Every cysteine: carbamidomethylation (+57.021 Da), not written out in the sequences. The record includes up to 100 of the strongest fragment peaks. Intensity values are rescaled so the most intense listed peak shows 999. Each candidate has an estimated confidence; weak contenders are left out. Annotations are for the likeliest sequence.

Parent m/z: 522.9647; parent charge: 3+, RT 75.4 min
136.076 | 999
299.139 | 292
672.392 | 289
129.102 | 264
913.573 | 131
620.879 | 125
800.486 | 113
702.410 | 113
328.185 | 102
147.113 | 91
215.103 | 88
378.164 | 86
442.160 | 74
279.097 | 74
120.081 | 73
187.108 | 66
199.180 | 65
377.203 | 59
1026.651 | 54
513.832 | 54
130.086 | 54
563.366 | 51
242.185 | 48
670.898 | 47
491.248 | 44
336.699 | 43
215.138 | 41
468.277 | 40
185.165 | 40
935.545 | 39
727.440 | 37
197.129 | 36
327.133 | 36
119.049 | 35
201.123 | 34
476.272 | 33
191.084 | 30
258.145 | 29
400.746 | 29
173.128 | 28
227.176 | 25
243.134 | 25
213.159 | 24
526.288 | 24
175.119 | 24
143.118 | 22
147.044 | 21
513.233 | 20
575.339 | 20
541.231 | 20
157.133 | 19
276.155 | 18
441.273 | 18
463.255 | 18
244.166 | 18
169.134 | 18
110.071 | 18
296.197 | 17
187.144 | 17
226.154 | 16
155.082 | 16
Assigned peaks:
129.102: y(1)-18
130.086: y(1)-17
136.076: immonium Y
147.113: y(1)
169.134: internal PV-28
173.128: internal VT-28
185.165: internal VI-28
187.108: internal DV-28
197.129: internal PV
199.180: internal IL-28
201.123: internal VT
213.159: internal VI
215.103: internal DV
226.154: internal KP
227.176: internal IL
242.185: internal LK
258.145: y(2)-18
276.155: y(2)
279.097: internal YD
296.197: internal PVV
299.139: a(2)
327.133: b(2)
328.185: y(6)-17^2+
336.699: y(6)^2+
377.203: y(3)
378.164: internal YDV
400.746: y(7)^2+
441.273: internal DVIL
442.160: b(3)
476.272: y(4)
491.248: internal YDVI
513.233: a(4)
513.832: y(9)^2+
526.288: internal PVVTE
541.231: b(4)
563.366: y(10)^2+
575.339: y(5)
620.879: y(11)^2+
672.392: y(6)
702.410: y(12)^2+
800.486: y(7)
913.573: y(8)
1026.651: y(9)
Likeliest peptide: YYDVILKPVVTEK (confidence 99%)
Formula: C75H119N15O21; Bonds covered: 12 of 12; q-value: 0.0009

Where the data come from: Digestion of the proteins employed trypsin.